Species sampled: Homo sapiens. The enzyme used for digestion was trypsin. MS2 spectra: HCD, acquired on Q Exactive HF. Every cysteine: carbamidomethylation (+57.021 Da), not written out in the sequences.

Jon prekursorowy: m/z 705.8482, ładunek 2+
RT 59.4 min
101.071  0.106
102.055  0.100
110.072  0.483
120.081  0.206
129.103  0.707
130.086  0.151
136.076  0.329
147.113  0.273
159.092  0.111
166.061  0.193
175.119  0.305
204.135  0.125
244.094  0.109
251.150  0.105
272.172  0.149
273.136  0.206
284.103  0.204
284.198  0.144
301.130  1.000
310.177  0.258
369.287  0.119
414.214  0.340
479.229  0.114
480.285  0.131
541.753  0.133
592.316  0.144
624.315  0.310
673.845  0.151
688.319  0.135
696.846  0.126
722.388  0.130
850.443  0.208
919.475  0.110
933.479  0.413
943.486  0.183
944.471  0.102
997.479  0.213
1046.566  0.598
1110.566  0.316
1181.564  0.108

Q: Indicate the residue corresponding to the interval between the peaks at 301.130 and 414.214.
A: The residue mass of leucine or isoleucine (L/I) is 113.084, which matches the gap of 113.084.

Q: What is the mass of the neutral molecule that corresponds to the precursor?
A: Neutral mass: 1409.682 Da; formula: (m/z − 1.00728) × 2.

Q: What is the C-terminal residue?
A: Arginine, i.e. R.

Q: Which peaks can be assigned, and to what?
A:
b2+	301.13
y9-CH4SO+	1046.57
immonium H	110.07
y8-CH4SO+	933.48
b3+	414.21
immonium Y	136.08
y9+	1110.57
y10++	624.32
y1+	175.12
y8+	997.48
y7+	850.44
a2+	273.14
immonium F	120.08
parent-CH4SO++	673.85
y10-CH4SO++	592.32
y6+	722.39
parent-H2O++	696.85
immonium Q	101.07
int(HL)	251.15
immonium E	102.06

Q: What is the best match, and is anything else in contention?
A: YHLM(+15.99)QFAEVTR
Conf.: 0.99

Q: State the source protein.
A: PCI domain-containing protein 2 (PCID2, Q5JVF3), residues 274 to 284.